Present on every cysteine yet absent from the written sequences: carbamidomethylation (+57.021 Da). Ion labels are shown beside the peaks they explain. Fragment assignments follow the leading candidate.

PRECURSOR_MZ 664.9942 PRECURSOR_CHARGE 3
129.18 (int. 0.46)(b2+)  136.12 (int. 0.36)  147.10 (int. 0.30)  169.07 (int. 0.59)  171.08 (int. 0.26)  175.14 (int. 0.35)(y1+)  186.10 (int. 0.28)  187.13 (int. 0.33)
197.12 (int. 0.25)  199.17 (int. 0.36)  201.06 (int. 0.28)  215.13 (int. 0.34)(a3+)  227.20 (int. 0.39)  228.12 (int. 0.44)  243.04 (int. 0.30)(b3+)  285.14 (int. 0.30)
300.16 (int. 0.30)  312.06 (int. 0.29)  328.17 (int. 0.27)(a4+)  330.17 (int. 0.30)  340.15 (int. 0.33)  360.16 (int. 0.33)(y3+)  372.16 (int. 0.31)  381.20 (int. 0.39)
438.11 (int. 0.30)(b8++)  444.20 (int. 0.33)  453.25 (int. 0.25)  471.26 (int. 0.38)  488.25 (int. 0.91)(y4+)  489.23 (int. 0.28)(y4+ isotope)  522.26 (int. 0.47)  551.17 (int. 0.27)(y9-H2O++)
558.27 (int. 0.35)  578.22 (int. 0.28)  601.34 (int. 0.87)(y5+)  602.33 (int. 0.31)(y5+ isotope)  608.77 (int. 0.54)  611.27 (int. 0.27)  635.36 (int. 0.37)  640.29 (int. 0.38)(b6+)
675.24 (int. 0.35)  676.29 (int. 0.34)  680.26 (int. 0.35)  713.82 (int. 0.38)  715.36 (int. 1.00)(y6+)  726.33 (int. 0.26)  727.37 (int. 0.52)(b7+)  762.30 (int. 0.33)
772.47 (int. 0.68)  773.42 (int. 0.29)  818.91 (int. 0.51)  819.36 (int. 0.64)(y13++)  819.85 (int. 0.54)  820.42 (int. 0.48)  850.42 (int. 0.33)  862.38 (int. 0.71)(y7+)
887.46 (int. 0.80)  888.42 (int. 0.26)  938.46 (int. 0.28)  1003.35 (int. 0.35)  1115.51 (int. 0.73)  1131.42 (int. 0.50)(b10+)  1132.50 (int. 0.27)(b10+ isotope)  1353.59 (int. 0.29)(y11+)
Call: GANLFHSFQEFNIQQGR
Estimated confidence: 0.99
Mods: none
Formula: C89H129N27O26
Calculated monoisotopic mass: 1991.9602 Da
Explained intensity: 36%
Precursor neutral mass: 1991.961 Da
Order taken from the database: G1-A2, F5-H6, Q9-E10, Q15-G16

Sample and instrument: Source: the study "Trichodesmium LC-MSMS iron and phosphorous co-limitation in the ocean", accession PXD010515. Sample source (organism): Trichodesmium erythraeum IMS101. Experimental condition: strain: IMS101. The protease used was trypsin. Mass spectrometer: Orbitrap Fusion. The fragment scans are low resolution (about ±0.5 m/z).